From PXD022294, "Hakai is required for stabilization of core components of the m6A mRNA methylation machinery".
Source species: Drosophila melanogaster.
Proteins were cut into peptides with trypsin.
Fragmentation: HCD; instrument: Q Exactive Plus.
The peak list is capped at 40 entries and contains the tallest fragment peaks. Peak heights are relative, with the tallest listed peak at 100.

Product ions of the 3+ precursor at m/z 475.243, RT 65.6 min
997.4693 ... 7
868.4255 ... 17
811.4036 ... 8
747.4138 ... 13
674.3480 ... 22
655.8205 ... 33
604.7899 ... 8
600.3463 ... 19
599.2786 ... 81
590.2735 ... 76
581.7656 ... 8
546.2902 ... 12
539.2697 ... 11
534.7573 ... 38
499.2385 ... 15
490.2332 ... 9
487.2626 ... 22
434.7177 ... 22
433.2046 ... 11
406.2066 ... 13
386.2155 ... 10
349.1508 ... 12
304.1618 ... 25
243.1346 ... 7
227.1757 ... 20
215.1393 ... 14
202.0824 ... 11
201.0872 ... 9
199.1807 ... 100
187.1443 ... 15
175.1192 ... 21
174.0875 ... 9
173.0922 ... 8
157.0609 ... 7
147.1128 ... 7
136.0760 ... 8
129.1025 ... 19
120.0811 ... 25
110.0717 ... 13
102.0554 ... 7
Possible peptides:
  IIEAEGHQLEER (prob. 99%)
PTMs: none
Residues whose order the peaks leave open: none
Fragment ions:
- imm. E, 102.0554
- imm. H, 110.0717
- EA-CO internal, 173.0922
- y1, 175.1192
- a2, 199.1807
- EA internal, 201.0872
- IE-CO internal, 215.1393
- b2, 227.1757
- IE internal, 243.1346
- y2, 304.1618
- y6++, 406.2066
- y3, 433.2046
- y7++, 434.7177
- b9-H2O++, 487.2626
- y8-H2O++, 490.2332
- y8++, 499.2385
- y9++, 534.7573
- y4, 546.2902
- y10-H2O++, 590.2735
- y10++, 599.2786
- y11++, 655.8205
- y5, 674.3480
- y6, 811.4036
- y7, 868.4255
- y8, 997.4693